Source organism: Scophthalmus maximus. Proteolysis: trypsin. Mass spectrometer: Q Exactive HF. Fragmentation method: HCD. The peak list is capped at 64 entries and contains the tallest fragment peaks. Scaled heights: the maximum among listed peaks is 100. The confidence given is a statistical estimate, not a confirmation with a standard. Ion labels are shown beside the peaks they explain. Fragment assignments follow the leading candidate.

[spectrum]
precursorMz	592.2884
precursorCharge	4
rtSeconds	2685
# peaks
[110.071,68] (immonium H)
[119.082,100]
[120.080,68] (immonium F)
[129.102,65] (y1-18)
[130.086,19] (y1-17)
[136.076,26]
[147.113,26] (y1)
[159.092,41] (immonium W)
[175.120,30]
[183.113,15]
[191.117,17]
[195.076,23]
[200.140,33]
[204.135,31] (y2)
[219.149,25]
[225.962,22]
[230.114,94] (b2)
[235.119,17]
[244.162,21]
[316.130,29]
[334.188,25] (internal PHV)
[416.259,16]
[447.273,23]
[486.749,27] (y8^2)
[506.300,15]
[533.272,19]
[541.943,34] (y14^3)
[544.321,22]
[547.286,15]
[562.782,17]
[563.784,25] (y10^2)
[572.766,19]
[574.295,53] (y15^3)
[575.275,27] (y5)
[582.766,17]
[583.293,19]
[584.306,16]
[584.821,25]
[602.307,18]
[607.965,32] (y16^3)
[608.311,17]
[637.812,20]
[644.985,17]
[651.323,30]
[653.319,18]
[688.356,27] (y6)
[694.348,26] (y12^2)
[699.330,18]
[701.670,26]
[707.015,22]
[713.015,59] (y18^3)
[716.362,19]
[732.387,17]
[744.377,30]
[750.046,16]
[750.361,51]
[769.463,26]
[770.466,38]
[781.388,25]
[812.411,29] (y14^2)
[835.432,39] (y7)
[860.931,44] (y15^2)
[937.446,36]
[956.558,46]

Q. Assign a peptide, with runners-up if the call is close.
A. TQWETPHVFNPGHFLNQEGK
ID confidence: 99%

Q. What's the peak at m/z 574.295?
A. For m/z 574.295, the assignment is y15^3: the last 15 residues (PHVFNPGHFLNQEGK), charge 3+.

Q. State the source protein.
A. Putative cytochrome P450 2J6-like (SMAX5B_022502, A0A2U9C4K4), residues 415 to 434; the same sequence is also encoded elsewhere (other genes: 2).

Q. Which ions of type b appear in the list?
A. b2.

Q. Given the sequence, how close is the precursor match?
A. theoretical_mz=592.2883; error=+0.2 ppm.